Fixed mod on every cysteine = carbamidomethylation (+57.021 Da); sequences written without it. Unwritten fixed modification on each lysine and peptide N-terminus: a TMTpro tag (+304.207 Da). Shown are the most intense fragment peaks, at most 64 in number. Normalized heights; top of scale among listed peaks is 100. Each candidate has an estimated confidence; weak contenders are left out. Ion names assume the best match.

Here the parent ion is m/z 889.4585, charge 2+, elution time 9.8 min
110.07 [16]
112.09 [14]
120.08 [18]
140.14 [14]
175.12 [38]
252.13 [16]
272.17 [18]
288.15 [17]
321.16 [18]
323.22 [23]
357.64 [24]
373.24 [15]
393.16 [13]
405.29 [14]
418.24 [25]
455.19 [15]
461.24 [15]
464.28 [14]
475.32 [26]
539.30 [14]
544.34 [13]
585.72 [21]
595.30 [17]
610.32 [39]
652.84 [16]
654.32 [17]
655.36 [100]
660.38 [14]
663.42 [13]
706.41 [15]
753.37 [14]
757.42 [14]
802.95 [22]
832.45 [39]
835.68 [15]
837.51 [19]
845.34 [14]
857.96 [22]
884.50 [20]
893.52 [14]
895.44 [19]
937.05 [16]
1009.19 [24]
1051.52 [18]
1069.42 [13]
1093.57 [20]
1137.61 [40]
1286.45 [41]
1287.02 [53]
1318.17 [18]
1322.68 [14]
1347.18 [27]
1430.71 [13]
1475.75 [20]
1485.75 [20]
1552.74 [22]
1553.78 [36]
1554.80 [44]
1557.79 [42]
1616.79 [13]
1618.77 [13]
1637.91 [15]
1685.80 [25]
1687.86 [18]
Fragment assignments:
  175.12 y1 +R
  655.36 y5
  895.44 b6
  321.16 y2-17
  753.37 y6-17
  1322.68 y12-64
  112.09 imm R-17
  120.08 imm F
Hits:
1. SADM[Oxidation]VALDGFIYR (fairly confident, 90%)
Mods: oxidation on M4; Elemental formula: C73[13C]7H125N17[15N]2O24S; Mass error: -0.9 ppm; Backbone bonds with an ion: 3 of 12; Species: Homo sapiens

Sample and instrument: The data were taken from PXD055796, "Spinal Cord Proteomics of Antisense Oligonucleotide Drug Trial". Species of origin: Homo sapiens. Protein digestion was performed with trypsin. The measurements used Orbitrap Astral as the mass spectrometer and HCD for fragmentation.